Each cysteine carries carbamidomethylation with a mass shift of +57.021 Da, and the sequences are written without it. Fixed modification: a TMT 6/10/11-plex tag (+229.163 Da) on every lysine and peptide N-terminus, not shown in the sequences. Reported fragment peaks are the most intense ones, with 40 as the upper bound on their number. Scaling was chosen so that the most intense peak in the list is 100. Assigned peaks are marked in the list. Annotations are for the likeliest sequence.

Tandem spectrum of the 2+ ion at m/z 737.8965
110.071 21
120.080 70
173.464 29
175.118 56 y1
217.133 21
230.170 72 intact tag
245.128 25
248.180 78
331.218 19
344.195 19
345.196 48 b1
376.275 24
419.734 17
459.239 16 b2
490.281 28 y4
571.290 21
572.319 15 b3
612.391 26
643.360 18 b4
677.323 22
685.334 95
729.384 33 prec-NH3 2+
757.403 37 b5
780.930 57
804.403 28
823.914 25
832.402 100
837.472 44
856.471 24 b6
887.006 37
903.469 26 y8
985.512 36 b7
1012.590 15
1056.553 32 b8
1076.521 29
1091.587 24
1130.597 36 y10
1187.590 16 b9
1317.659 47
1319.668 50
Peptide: DNLANVEAMLR
Confidence in the match: confident
Other possibilities: -
Molecular formula: C59[13C]4H108N17[15N]O20S
Theoretical neutral mass: 1473.7813 Da
Error: -1.9 ppm
Cleavages seen: 10 of 10
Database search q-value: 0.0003
Source protein: AAA+ ATPase domain-containing protein (CTHT_0001250, G0RZ07)
Protein positions: 618-628
Species: Chaetomium thermophilum
Neutral mass: 1473.778 Da
Stretches of unproven order: none

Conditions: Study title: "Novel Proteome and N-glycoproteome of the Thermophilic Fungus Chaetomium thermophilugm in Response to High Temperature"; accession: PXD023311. Sample species: Thermochaetoides thermophila. Sample conditions: strain: CGMCC 3.17990; material: mycelium; medium: CCM medium; time: 3 days growth; temperature: 30, 50 and 55 °C mixed in one TMT set; fraction: 1. Enzyme used for proteolysis: trypsin. Measured on Q Exactive Plus (HCD).